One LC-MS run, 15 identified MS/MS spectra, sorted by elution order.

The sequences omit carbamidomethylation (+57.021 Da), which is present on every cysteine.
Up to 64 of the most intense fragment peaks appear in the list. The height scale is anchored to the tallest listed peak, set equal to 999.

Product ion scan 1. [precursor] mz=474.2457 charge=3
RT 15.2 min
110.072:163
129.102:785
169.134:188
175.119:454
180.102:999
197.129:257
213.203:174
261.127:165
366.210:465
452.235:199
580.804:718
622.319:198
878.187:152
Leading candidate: LM(+15.99)EKGDTGRLER [90%]
Intensity explained: 46%
Fragment ions:
| m/z | ion |
|---|---|
| 175.119 | y1+ |
| 197.129 | b2-CH4SO+ |
| 261.127 | b2+ |
| 366.210 | y6++ |
| 452.235 | y8++ |
| 580.804 | y10++ |

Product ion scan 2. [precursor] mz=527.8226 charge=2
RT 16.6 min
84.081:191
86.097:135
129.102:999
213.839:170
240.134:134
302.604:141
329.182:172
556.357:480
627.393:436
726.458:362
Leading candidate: VSAAVAPGVRK [90%]
Intensity explained: 86%
Fragment ions:
| m/z | ion |
|---|---|
| 84.081 | K-NH3 immonium |
| 129.102 | y1-H2O+ |
| 240.134 | b3-H2O+ |
| 329.182 | b4+ |
| 556.357 | y5+ |
| 627.393 | y6+ |
| 726.458 | y7+ |

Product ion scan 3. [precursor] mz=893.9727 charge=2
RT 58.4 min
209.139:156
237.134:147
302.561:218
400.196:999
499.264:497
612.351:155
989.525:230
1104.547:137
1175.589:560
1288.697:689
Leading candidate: YVHVIADGGVGTSGDIVK [90%]
Intensity explained: 76%
Fragment ions:
| m/z | ion |
|---|---|
| 209.139 | int VH-CO |
| 237.134 | int VH |
| 400.196 | b3+ |
| 499.264 | b4+ |
| 612.351 | b5+ |
| 989.525 | y11+ |
| 1104.547 | y12+ |
| 1175.589 | y13+ |

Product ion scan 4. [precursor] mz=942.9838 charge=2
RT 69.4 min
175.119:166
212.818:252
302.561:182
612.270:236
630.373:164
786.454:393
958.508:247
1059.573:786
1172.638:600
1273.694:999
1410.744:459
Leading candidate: TTSNAHTLTGDGVGIVWR [90%]
Intensity explained: 90%
Fragment ions:
| m/z | ion |
|---|---|
| 175.119 | y1+ |
| 612.270 | b6+ |
| 630.373 | y5+ |
| 786.454 | y7+ |
| 958.508 | y9+ |
| 1059.573 | y10+ |
| 1172.638 | y11+ |
| 1273.694 | y12+ |
| 1410.744 | y13+ |

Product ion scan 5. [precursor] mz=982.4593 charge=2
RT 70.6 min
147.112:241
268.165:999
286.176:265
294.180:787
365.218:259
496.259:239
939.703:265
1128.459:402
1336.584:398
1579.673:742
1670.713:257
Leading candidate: ATIVDGAAHDVDSSEMAFK [90%]
Intensity explained: 86%
Fragment ions:
| m/z | ion |
|---|---|
| 147.112 | y1+ |
| 268.165 | b3-H2O+ |
| 286.176 | b3+ |
| 294.180 | y2+ |
| 365.218 | y3+ |
| 496.259 | y4+ |
| 1336.584 | y12+ |
| 1579.673 | y15+ |
| 1670.713 | b17+ |

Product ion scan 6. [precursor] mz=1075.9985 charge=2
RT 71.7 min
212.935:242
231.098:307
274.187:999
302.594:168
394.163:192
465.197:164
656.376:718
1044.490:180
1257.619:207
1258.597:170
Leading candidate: TEYAASDGVNVSDADGPIDVR [90%]
Intensity explained: 83%
Fragment ions:
| m/z | ion |
|---|---|
| 231.098 | b2+ |
| 274.187 | y2+ |
| 394.163 | b3+ |
| 465.197 | b4+ |
| 656.376 | y6+ |
| 1044.490 | y10+ |
| 1257.619 | y12+ |

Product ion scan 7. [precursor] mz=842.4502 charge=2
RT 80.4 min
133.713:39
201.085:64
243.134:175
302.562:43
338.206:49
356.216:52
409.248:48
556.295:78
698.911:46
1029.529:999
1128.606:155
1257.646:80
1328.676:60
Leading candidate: ELLAEVPATAAEGSGLR [90%]
Intensity explained: 93%
Fragment ions:
| m/z | ion |
|---|---|
| 201.085 | int AE |
| 243.134 | b2+ |
| 338.206 | b3-H2O+ |
| 356.216 | b3+ |
| 409.248 | b4-H2O+ |
| 556.295 | b5+ |
| 1029.529 | y11+ |
| 1128.606 | y12+ |
| 1257.646 | y13+ |
| 1328.676 | y14+ |

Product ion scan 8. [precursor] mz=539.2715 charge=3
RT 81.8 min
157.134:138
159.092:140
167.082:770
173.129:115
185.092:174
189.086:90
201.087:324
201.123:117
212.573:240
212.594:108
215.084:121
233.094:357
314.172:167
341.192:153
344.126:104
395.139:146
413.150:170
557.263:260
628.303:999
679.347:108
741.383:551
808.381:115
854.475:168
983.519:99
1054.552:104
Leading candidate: EMTSLAELLASEHGK [99%]
Intensity explained: 62%
Fragment ions:
| m/z | ion |
|---|---|
| 173.129 | int SL-CO |
| 189.086 | int TS |
| 201.087 | int AE |
| 201.123 | int SL |
| 233.094 | a2+ |
| 314.172 | int LAE |
| 341.192 | y3+ |
| 344.126 | b3-H2O+ |
| 557.263 | y5+ |
| 628.303 | y6+ |
| 741.383 | y7+ |
| 854.475 | y8+ |
| 983.519 | y9+ |
| 1054.552 | y10+ |

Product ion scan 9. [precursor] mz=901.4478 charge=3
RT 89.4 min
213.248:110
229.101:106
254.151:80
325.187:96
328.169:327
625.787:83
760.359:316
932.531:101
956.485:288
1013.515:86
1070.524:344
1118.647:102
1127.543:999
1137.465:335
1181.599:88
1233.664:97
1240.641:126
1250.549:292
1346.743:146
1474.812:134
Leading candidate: NAAEKTDEYDLIVLGGGPVGENVADR [90%]
Intensity explained: 69%
Fragment ions:
| m/z | ion |
|---|---|
| 254.151 | int GPV |
| 625.787 | b11++ |
| 760.359 | y7+ |
| 956.485 | y9+ |
| 1013.515 | y10+ |
| 1070.524 | y11+ |
| 1127.543 | y12+ |
| 1137.465 | b10+ |
| 1240.641 | y13+ |
| 1250.549 | b11+ |

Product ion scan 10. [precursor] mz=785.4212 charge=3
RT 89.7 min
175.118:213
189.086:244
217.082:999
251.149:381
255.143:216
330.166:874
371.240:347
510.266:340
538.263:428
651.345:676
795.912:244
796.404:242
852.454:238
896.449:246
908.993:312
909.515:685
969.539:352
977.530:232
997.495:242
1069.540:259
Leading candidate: SELAHLLSSYAGRPSAITEVPR [90%]
Intensity explained: 78%
Fragment ions:
| m/z | ion |
|---|---|
| 175.118 | y1+ |
| 189.086 | a2+ |
| 217.082 | b2+ |
| 251.149 | int HL |
| 255.143 | y2-NH3+ |
| 330.166 | b3+ |
| 371.240 | y3+ |
| 510.266 | a5+ |
| 538.263 | b5+ |
| 651.345 | b6+ |
| 795.912 | y15++ |
| 852.454 | y16++ |
| 908.993 | y17++ |
| 969.539 | y9+ |
| 977.530 | y18++ |

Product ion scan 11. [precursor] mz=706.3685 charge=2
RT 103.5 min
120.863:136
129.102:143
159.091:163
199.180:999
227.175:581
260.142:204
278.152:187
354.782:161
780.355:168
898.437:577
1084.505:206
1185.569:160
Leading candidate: ILTWTQLYDMK [90%]
Intensity explained: 92%
Fragment ions:
| m/z | ion |
|---|---|
| 129.102 | y1-H2O+ |
| 159.091 | W immonium |
| 199.180 | a2+ |
| 227.175 | b2+ |
| 260.142 | y2-H2O+ |
| 278.152 | y2+ |
| 780.355 | y6-NH3+ |
| 898.437 | y7+ |
| 1084.505 | y8+ |
| 1185.569 | y9+ |

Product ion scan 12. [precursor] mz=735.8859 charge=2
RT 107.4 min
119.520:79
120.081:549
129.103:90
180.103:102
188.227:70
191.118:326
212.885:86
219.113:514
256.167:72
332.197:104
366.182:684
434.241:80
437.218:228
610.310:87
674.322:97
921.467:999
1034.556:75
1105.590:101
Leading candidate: AFFALPVDNFTTK [90%]
Intensity explained: 84%
Fragment ions:
| m/z | ion |
|---|---|
| 120.081 | F immonium |
| 129.103 | y1-H2O+ |
| 191.118 | a2+ |
| 219.113 | b2+ |
| 332.197 | int FAL |
| 366.182 | b3+ |
| 437.218 | b4+ |
| 921.467 | y8+ |
| 1034.556 | y9+ |
| 1105.590 | y10+ |

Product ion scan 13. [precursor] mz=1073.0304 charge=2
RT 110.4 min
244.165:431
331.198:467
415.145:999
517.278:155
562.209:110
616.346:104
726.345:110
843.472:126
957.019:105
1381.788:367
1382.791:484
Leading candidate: SDFPDSDPTLQVNLVWSPK [90%]
Intensity explained: 94%
Fragment ions:
| m/z | ion |
|---|---|
| 244.165 | y2+ |
| 331.198 | y3+ |
| 415.145 | int PDSD |
| 517.278 | y4+ |
| 562.209 | b5+ |
| 616.346 | y5+ |
| 843.472 | y7+ |
| 1381.788 | y12+ |
| 1382.791 | y12+ iso1 |

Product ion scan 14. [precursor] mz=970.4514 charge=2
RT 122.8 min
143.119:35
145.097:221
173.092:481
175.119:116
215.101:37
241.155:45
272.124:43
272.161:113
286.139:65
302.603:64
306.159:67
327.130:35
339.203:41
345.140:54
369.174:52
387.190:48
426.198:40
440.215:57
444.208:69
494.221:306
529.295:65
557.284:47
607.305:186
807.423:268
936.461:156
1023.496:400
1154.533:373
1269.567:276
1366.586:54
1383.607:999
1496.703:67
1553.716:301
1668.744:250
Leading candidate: TAVDGINDMSESLLGMMR [99%]
Intensity explained: 92%
Fragment ions:
| m/z | ion |
|---|---|
| 145.097 | a2+ |
| 173.092 | b2+ |
| 175.119 | y1+ |
| 215.101 | int VD |
| 272.124 | int VDG |
| 272.161 | b3+ |
| 286.139 | int AVD |
| 306.159 | y2+ |
| 369.174 | b4-H2O+ |
| 387.190 | b4+ |
| 426.198 | b5-H2O+ |
| 444.208 | b5+ |
| 494.221 | y4+ |
| 607.305 | y5+ |
| 807.423 | y7+ |
| 936.461 | y8+ |
| 1023.496 | y9+ |
| 1154.533 | y10+ |
| 1269.567 | y11+ |
| 1366.586 | y12-NH3+ |
| 1383.607 | y12+ |
| 1496.703 | y13+ |
| 1553.716 | y14+ |
| 1668.744 | y15+ |

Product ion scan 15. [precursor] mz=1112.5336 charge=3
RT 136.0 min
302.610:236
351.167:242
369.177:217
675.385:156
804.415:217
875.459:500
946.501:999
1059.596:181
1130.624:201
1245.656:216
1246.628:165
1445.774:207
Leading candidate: EGVTFADGSTFGSEDVKYSLDAIAAEATAAVSR [90%]
Intensity explained: 76%
Fragment ions:
| m/z | ion |
|---|---|
| 369.177 | b4-H2O+ |
| 675.385 | y7+ |
| 875.459 | y9+ |
| 946.501 | y10+ |
| 1059.596 | y11+ |
| 1130.624 | y12+ |
| 1245.656 | y13+ |
| 1445.774 | y15+ |

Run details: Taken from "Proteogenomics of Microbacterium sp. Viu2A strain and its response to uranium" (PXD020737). Sample source (organism): Microbacterium sp. Proteins separated briefly by SDS-PAGE, excised as polyacrylamide bands, trypsin-digested; peptides analysed by nanoLC-MS/MS on a Q Exactive HF with a 180-min gradient. Recorded for this sample: strain: Viu2A. enzyme=trypsin. These spectra were measured on Q Exactive HF.